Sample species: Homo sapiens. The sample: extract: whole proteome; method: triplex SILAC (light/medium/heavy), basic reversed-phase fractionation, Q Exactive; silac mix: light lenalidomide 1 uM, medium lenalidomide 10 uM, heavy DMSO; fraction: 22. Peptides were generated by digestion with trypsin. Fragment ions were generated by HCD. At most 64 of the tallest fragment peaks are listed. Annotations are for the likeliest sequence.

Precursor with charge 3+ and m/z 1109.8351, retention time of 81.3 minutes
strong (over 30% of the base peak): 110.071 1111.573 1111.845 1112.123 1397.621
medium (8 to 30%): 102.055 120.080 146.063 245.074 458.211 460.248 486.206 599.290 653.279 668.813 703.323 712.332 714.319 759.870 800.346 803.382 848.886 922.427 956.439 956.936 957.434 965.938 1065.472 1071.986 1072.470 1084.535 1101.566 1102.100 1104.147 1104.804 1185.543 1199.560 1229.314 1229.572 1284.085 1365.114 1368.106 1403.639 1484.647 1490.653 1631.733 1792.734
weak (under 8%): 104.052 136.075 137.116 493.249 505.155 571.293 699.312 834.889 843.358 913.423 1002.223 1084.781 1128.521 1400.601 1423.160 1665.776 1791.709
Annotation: 493.249 (y4); 653.279 (y5 +C(cam)); 800.346 (y6 +F); 913.423 (y7 +L); 1185.543 (y10 +GSQ); 1397.621 (y12 +PD); 699.312 (y12++); 1484.647 (y13 +S); 1631.733 (y14 +F); 1365.114 (y24++); 486.206 (b4); 599.290 (b5 +L); 714.319 (b6 +D); 843.358 (b7 +E); 956.439 (b8 +L); 1128.521 (b10 +TA); 1199.560 (b11 +A); 668.813 (b12++ +H); 712.332 (b13++ +S); 848.886 (b15++ +LC(cam)); 922.427 (b16++ +F); 965.938 (b17++ +S); 1071.986 (b19++ +PD); 703.323 (b13-H2O++); 759.870 (b14-H2O++); 956.936 (b17-H2O++); 957.434 (b17-NH3++); 458.211 (a4); 571.293 (a5); 1104.147 (parent-NH3+++); 245.074 (int(DE)); 102.055 (immonium E); 110.071 (immonium H); 120.080 (immonium F); 136.075 (immonium Y)
ID: AYNHLDELTAAHSLC(cam)FSPDGSQLFC(cam)GFNR (confidence 99%)
Elemental formula: C145H211N41O46S2
Precursor error: -1.2 ppm
Protein match: Telomerase Cajal body protein 1 (WRAP53, Q9BUR4)
Position in protein: 270-298
Protein's organism: Homo sapiens
Measured neutral mass: 3326.483 Da
Residues whose order the peaks leave open: A1-H4, T9-A10, L14-C15, P18-D19, G20-Q22, G26-R29